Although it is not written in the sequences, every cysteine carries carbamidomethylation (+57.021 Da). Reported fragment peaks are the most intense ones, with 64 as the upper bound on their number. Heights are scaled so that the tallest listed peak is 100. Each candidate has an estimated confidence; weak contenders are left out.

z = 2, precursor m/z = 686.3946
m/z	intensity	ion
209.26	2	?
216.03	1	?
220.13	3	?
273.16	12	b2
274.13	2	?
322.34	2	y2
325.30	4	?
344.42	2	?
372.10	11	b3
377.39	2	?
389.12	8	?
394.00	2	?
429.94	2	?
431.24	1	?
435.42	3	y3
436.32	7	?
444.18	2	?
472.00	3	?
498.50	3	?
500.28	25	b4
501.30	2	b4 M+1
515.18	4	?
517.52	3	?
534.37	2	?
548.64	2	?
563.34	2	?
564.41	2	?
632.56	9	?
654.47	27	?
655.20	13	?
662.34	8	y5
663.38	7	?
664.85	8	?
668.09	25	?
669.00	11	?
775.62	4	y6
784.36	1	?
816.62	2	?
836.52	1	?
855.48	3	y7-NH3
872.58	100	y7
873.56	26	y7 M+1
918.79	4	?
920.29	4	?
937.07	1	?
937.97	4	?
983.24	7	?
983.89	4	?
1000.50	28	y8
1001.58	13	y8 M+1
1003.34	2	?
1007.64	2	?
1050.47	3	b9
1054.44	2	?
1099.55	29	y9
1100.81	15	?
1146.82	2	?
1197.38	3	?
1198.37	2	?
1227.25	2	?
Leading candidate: [Delta:H(2)C(2)]-VM[Oxidation]VQPINLIFR
Confidence: highly likely
Alternatives: none found
Precursor error: +0.2 ppm
Intensity explained: 55%
Bonds covered: 7 of 10
Species: Homo sapiens
Measured neutral mass: 1370.775 Da

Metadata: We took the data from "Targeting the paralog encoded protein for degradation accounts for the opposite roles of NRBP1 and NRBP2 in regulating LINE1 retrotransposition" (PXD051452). The material is from Homo sapiens. The study asks how the paralogous pseudokinases NRBP1 and NRBP2 regulate LINE1 retrotransposition. Endogenous NRBP1/2 was immunoprecipitated from MCF-7 cells with an antibody recognising both proteins and compared with a normal rabbit IgG control, in three replicates, to define the interactome. Recorded for this sample: strain: MCF-7; material: cells; extract: immunoprecipitate, in-gel trypsin digest. Proteolytic enzyme: trypsin. MS2 resolution: low (0.5 m/z tolerance).